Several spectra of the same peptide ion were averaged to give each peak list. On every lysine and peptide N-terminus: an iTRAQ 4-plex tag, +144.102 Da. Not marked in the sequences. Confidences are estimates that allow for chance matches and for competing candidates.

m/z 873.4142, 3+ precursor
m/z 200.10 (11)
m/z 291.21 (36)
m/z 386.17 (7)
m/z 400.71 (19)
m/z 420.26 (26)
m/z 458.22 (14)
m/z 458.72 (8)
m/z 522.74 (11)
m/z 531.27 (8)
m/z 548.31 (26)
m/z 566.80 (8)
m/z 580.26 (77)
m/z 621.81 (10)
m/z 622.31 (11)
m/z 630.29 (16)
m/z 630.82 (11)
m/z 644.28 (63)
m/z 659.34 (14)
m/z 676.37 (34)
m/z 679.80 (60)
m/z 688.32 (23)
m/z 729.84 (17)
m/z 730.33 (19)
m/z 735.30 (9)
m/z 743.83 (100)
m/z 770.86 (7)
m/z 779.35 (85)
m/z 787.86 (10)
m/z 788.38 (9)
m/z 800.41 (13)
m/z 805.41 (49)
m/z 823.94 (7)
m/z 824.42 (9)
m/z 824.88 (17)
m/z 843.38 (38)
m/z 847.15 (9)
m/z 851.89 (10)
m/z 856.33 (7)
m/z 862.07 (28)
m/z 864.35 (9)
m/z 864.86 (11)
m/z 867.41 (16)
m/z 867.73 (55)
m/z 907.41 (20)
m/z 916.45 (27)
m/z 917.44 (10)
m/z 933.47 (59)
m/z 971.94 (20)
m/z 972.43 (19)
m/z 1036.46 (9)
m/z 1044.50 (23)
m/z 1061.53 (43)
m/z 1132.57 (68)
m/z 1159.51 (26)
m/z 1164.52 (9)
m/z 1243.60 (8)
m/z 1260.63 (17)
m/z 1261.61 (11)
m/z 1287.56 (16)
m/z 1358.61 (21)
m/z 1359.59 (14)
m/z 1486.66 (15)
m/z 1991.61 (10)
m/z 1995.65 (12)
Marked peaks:
200.10  internal QA
291.21  y1+
386.17  internal QQE
400.71  b5++
420.26  y2+
458.22  b6++
458.72  b6++ iso1
522.74  b7++
531.27  y7++
548.31  y3+
580.26  b8++
621.81  y9-H2O++
622.31  y9-NH3++
630.82  y9++
644.28  b9++
659.34  y4-NH3+
676.37  y4+
679.80  b10++
743.83  b11++
779.35  b12++
787.86  y12++
788.38  y5-NH3+
800.41  b5+
805.41  y5+
843.38  b13++
867.41  parent-H2O+++
867.73  parent-NH3+++
907.41  b14++
916.45  y6-NH3+
917.44  y6-NH3+ iso1
933.47  y6+
971.94  b15++
972.43  b15++ iso1
1061.53  y7+
1132.57  y8+
1159.51  b8+
1164.52  b18++
1243.60  y9-NH3+
1260.63  y9+
1261.61  y9+ iso1
1287.56  b9+
1358.61  b10+
1359.59  b10+ iso1
1486.66  b11+
Candidate: RQQQDDEDQAQAQQEQQEK (prob. 0.99)
Modifications: only the fixed ones
Elemental formula: C98[13C]6H168N34[15N]2O43
Theoretical neutral mass: 2617.2208 Da
Bond coverage: 14 of 18

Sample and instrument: Taxon: Plasmodium falciparum. Fragmented by HCD.